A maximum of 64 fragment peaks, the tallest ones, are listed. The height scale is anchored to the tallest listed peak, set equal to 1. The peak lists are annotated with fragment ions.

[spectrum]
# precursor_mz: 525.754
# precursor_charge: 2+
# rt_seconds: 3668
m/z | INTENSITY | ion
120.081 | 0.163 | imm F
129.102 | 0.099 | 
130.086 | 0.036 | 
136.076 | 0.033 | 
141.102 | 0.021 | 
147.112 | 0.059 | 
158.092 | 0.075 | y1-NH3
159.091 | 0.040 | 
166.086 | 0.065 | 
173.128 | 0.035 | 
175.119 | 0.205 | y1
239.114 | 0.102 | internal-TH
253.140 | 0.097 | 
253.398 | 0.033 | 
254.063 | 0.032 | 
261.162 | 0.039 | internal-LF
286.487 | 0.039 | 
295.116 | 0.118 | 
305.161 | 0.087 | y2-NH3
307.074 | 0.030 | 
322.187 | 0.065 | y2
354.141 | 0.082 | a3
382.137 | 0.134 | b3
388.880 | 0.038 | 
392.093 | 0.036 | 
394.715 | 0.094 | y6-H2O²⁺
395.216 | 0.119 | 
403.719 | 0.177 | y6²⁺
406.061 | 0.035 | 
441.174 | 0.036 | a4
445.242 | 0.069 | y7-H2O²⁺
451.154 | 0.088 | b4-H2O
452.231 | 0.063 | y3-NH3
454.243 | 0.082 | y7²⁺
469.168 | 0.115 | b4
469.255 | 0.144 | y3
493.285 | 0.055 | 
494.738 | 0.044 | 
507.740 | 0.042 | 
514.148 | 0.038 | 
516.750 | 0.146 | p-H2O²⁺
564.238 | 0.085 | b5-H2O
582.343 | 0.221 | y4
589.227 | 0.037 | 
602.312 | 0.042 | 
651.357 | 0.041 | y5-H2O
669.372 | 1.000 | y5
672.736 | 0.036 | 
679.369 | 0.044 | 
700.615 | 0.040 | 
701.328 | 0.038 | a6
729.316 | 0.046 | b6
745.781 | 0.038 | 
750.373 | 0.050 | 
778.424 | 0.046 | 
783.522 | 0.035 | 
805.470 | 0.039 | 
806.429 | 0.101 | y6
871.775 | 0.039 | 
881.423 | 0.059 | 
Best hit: (fo)-DTHSLFFR, probability 90%
Chemical formula: C48H67N13O14 | Calculated mass: 1049.4930 Da | Matched intensity: 68% | Cleavages seen: 7 of 7 | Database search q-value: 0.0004 | Protein: Dolichyl-diphosphooligosaccharide--protein glycosyltransferase 48 kDa subunit (Ddost, O54734) | Neutral mass: 1049.493 Da

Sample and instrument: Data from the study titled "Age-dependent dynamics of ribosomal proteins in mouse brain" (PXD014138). The sample was sourced from Mus musculus. Sample conditions: strain: CD-1 IGS. Digested with trypsin. Run on Orbitrap Fusion.